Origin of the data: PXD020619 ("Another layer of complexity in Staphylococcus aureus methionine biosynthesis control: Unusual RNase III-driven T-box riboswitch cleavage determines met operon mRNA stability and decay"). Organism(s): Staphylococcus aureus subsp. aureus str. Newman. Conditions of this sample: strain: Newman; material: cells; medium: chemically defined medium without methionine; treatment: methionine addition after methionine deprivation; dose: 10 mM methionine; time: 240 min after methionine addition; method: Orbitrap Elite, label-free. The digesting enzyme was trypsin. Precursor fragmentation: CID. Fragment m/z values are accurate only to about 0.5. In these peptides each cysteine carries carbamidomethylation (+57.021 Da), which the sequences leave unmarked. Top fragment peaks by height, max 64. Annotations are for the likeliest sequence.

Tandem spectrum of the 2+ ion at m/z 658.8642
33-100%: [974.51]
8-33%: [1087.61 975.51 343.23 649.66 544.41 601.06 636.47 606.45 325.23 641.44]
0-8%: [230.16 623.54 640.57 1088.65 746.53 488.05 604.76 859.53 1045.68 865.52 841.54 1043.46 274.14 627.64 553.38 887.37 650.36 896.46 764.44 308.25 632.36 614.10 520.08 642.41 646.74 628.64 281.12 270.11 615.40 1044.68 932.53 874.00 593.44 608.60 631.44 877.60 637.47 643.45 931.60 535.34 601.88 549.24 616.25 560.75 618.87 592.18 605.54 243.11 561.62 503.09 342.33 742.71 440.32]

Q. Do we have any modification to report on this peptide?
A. Negative.

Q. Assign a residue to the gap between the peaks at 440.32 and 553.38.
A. gap=113.06; residue=leucine or isoleucine (L/I); residue mass=113.08

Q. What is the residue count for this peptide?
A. It contains 11 residues.

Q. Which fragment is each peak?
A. 274.14 y2, 764.44 y6, 974.51 y8, 1087.61 y9, 544.41 y9++, 230.16 b2, 343.23 b3, 440.32 b4, 553.38 b5, 1043.46 b9, 859.53 y7-H2O, 325.23 b3-H2O, 535.34 b5-H2O, 636.47 b6-H2O, 896.46 b8-H2O, 649.66 prec-H2O++, 975.51 y8 M+1, 1088.65 y9 M+1

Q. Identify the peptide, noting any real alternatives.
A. TKLPLTMEEVR (99%)

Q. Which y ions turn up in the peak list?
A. y2, y6, y8 and y9.

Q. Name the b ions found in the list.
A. b2, b3, b4, b5 and b9.

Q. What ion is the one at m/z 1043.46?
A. mz=1043.46; ion=b9; description=the first 9 residues (TKLPLTMEE), charge 1+